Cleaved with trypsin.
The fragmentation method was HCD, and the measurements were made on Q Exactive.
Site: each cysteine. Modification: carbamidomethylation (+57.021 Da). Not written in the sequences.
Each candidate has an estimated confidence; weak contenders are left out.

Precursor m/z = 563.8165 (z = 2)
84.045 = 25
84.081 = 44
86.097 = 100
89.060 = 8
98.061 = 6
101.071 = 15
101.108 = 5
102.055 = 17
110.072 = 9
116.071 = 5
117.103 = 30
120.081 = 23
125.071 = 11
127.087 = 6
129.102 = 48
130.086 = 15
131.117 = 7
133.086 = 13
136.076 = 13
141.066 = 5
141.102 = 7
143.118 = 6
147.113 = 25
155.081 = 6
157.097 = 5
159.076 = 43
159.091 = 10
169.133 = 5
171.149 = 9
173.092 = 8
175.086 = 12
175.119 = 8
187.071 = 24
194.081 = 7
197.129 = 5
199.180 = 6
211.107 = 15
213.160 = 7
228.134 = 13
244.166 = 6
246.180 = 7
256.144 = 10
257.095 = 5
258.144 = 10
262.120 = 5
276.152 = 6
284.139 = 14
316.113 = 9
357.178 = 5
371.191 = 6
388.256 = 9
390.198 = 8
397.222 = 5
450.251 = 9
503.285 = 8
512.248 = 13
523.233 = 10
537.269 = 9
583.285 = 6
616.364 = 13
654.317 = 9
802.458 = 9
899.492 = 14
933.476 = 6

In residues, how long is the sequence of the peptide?
Residue count: 10.

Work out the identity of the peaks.
147.113 (y1 +K) | 246.180 (y2 +V) | 388.256 (y4 +AA) | 503.285 (y5 +D) | 616.364 (y6 +L) | 802.458 (y7 +W) | 899.492 (y8 +P) | 450.251 (y8²⁺) | 228.134 (b2 +VQ) | 129.102 (y1-H2O) | 130.086 (y1-NH3) | 211.107 (b2-NH3) | 357.178 (int(DAAV)) | 371.191 (int(LDAA)) | 397.222 (int(PWL)) | 512.248 (int(PWLD)) | 583.285 (int(PWLDA)) | 84.045 (immonium Q-NH3) | 84.081 (immonium K-NH3) | 86.097 (immonium L/I) | 101.071 (immonium Q) | 101.108 (immonium K) | 159.091 (immonium W)

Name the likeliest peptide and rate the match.
VQPWLDAAVK [99%]

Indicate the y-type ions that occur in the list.
y1, y2, y4, y5, y6, y7 and y8.

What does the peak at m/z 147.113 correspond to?
The peak at m/z 147.113 is assigned to y1, which represents the last residue (K), charge 1+.